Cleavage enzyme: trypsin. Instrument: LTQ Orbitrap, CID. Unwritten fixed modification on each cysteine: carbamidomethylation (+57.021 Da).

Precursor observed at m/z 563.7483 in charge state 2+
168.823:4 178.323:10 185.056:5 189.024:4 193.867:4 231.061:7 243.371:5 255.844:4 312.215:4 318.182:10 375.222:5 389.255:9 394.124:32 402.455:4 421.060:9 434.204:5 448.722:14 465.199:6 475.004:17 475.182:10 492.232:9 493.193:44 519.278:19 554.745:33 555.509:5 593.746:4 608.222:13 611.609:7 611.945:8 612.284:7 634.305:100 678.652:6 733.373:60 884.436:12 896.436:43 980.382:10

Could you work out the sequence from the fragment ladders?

Charge 2+ and m/z 563.7483 put the neutral mass of the precursor at 1125.482 Da.

y ladder as read from the C-terminus, with water plus a proton (19.018) as the base:
y ion 375.222: +356.204 = a stretch that the mass alone does not identify
y ion 519.278: +144.056 = maybe G + S; order not shown
y ion 634.305: +115.027 = D
y ion 733.373: +99.068 = V
y ion 896.436: +163.063 = Y
Delta mass, final y ion to intact peptide (MH+): 230.05 = maybe D + D

b series (read from the N-terminus; start 1.007, a proton):
b2 231.061: +230.054 = maybe D + D
b3 394.124: +163.063 = Y
b4 493.193: +99.069 = V
b5 608.222: +115.029 = D
b ion 980.382: +372.160 = maybe W + W
MH+ - H2O - last b ion: 128.10 = K

Between the cleavages of b 980.382 and y 375.222, by the precursor mass: 228.11 = maybe D + L/I, or E + V, or M + P; order not shown

Together the steps give [230.054]YVD[144.056][228.11]K, with each open stretch written as its mass.

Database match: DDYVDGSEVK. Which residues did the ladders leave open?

DD weighs 230.054, for the gap of 230.054.
GS weighs 144.053, for the gap of 144.056.
EV weighs 228.111, for the gap of 228.11.
Its calculated mass is 1125.483 Da, and the precursor gives 1125.482.

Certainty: 99%
Assigned peaks: 375.222 y3+ | 519.278 y5+ | 634.305 y6+ | 733.373 y7+ | 896.436 y8+ | 448.722 y8++ | 231.061 b2+ | 394.124 b3+ | 493.193 b4+ | 608.222 b5+ | 980.382 b9+ | 475.182 b4-H2O+ | 465.199 a4+ | 554.745 precursor-H2O++